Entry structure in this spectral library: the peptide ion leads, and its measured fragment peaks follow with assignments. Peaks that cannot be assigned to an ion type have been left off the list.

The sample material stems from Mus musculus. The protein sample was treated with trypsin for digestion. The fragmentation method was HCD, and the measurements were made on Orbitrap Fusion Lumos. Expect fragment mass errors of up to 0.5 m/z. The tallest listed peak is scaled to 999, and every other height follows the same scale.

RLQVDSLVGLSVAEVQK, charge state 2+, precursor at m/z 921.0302
(257.22 328) [y2-H2O+]|(258.15 553) [y2-NH3+]|(275.20 400) [y2+]|(374.24 449) [y3+]|(398.33 135) [b3+]
(456.35 241) [b8++]|(484.88 455) [b9++]|(503.30 261) [y4+]|(541.38 302) [b10++]|(574.31 402) [y5+]
(584.92 332) [b11++]|(612.32 610) [b5+]|(670.08 149) [b13++]|(673.41 135) [y6+]|(699.42 134) [b6+]
(760.44 185) [y7+]|(812.45 486) [b7+]|(911.58 809) [b8+]|(930.50 231) [y9+]|(968.56 593) [b9+]
(1053.65 262) [a10+]|(1081.66 442) [b10+]|(1082.62 181) [b10+ M+1]|(1150.65 327) [b11-H2O+]|(1168.65 411) [b11+]
(1169.64 146) [b11+ M+1]|(1229.68 145) [y12+]|(1239.71 268) [a12+]|(1267.74 306) [b12+]|(1310.82 168) [a13+]
(1338.83 343) [b13+]|(1439.85 258) [a14+]|(1467.84 999) [b14+]|(1468.86 347) [b14+ M+1]|(1538.87 245) [a15+]
(1566.94 369) [b15+]|(1567.84 204) [b15+ M+1]
ID confidence: very high, 99%

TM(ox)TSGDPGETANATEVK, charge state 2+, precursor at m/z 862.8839
(231.12 60) [b2-H2O+]|(246.20 72) [y2+]|(249.13 424) [b2+]|(350.18 116) [b3+]|(357.17 60) [y3-H2O+]
(375.11 70) [y3+]|(419.20 77) [b4-H2O+]|(476.29 110) [y4+]|(547.25 99) [y5+]|(591.18 116) [b6-H2O+]
(609.25 152) [b6+]|(644.39 67) [y6-NH3+]|(661.42 128) [y6+]|(714.52 60) [y7-H2O+]|(732.41 116) [y7+]
(745.32 53) [b8-H2O+]|(833.44 144) [y8+]|(962.48 53) [y9+]|(1019.52 97) [y10+]|(1098.57 76) [y11-H2O+]
(1116.57 999) [y11+]|(1117.54 303) [y11+ M+1]|(1288.68 131) [y13+]|(1289.59 57) [y13+ M+1]|(1375.74 81) [y14+]
(1476.76 154) [y15+]|(1477.87 71) [y15+ M+1]
ID confidence: very high, 99%

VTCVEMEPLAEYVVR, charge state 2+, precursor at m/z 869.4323
(173.12 135) [a2+]|(175.15 249) [y1+]|(183.15 236) [b2-H2O+]|(201.17 187) [b2+]|(256.19 142) [y2-H2O+]
(286.09 259) [b3-H2O+]|(304.20 224) [b3+]|(355.27 92) [y3-H2O+]|(373.16 91) [y3+]|(514.28 97) [b5-H2O+]
(532.22 111) [b5+]|(536.33 158) [y4+]|(946.51 999) [y8+]|(947.57 615) [y8+ M+1]|(1055.52 91) [b10-H2O+]
(1075.57 320) [y9+]|(1206.62 288) [y10+]|(1335.72 278) [y11+]
ID confidence: very high, 99%

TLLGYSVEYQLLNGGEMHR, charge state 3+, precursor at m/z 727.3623
(175.18 96) [y1+]|(187.22 999) [a2+]|(215.19 395) [b2+]|(312.22 75) [y2+]|(328.26 45) [b3+]
(443.21 71) [y3+]|(572.25 44) [y4+]|(629.31 55) [y5+]|(659.39 66) [y11++]|(686.35 232) [y6+]
(687.37 70) [y6+ M+1]|(773.67 50) [y13++]|(783.39 57) [y7-NH3+]|(800.35 431) [y7+]|(801.39 146) [y7+ M+1]
(817.02 62) [y14++]|(845.47 43) [b8-H2O+]|(896.45 46) [y8-NH3+]|(898.63 46) [y15++]|(913.46 380) [y8+]
(914.43 138) [y8+ M+1]|(983.52 59) [y17++]|(1026.50 292) [y9+ or b9+]|(1154.56 196) [y10+ or b10+]|(1317.66 182) [y11+]
(1318.68 82) [y11+ M+1]|(1446.72 151) [y12+]|(1447.68 82) [y12+ M+1]
ID confidence: very high, 99%

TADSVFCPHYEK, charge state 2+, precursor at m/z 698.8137
(129.15 183) [y1-H2O+]|(136.02 159) [immonium Y]|(145.10 996) [a2+]|(147.14 328) [y1+]|(173.16 747) [b2+]
(270.15 126) [b3-H2O+]|(288.15 373) [b3+]|(357.16 355) [b4-H2O+]|(375.16 264) [b4+]|(439.25 308) [y3+]
(446.21 124) [a5+]|(456.22 171) [b5-H2O+]|(576.34 318) [y4+]|(577.24 117) [y4+ M+1]|(655.36 104) [y5-H2O+]
(673.36 901) [y5+]|(674.35 329) [y5+ M+1]|(689.72 262) [p-H2O++]|(776.34 450) [y6+]|(923.42 999) [y7+]
(924.41 438) [y7+ M+1]|(1022.49 284) [y8+]|(1023.49 141) [y8+ M+1]|(1109.55 263) [y9+]|(1110.55 118) [y9+ M+1]
(1224.57 308) [y10+]|(1225.59 188) [y10+ M+1]
ID confidence: very high, 99%

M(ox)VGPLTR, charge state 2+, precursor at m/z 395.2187
(86.21 181) [immonium L/I]|(120.13 92) [a1+]|(157.12 63) [y1-H2O+]|(158.10 67) [y1-NH3+]|(175.16 334) [y1+]
(219.20 649) [a2+]|(247.15 110) [b2+]|(259.12 84) [y2-NH3+]|(276.18 122) [y2+ or a3+]|(304.19 97) [b3+]
(389.21 95) [y3+]|(486.29 266) [y4+]|(487.27 69) [y4+ M+1]|(526.30 127) [y5-NH3+]|(543.34 999) [y5+]
(544.31 280) [y5+ M+1]|(642.39 160) [y6+]
ID confidence: very high, 99%